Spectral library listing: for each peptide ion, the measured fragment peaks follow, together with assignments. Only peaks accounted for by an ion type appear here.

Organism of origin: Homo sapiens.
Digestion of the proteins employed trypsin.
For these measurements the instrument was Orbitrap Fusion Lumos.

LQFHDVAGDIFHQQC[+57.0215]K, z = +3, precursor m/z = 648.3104
  225.123 / 30 b2-NH3
  242.149 / 100 b2
  307.140 / 35 y2
  350.663 / 43 y5^2
  400.160 / 46 int. FHD
  424.197 / 29 y6^2
  480.740 / 23 y7^2
  526.280 / 27 b4
  545.251 / 27 y4-H2O
  546.235 / 35 y4-NH3
  563.260 / 39 y4
  641.296 / 45 b5
  700.318 / 93 y5
  709.332 / 51 y12^2
  740.370 / 38 b6
  777.855 / 66 y13^2
  847.385 / 60 y6
  851.389 / 50 y14^2
  851.894 / 60 y14^2 isotope
  983.460 / 100 b9
  1096.534 / 23 b10
  1132.514 / 33 y9
  1203.560 / 37 y10
  1243.602 / 29 b11
  1417.647 / 23 y12
Confidence in the match: 99%

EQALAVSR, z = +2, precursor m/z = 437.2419
  102.054 / 28 a1
  158.092 / 11 y1-NH3
  175.118 / 73 y1
  240.098 / 53 b2-H2O
  240.135 / 13 int. AVS-H2O
  258.108 / 11 b2
  258.144 / 17 int. AVS
  262.151 / 28 y2
  311.134 / 47 b3-H2O
  361.219 / 33 y3
  428.725 / 47 precursor-NH3^2
  432.256 / 100 y4
  545.340 / 51 y5
  616.376 / 80 y6
Confidence in the match: 99%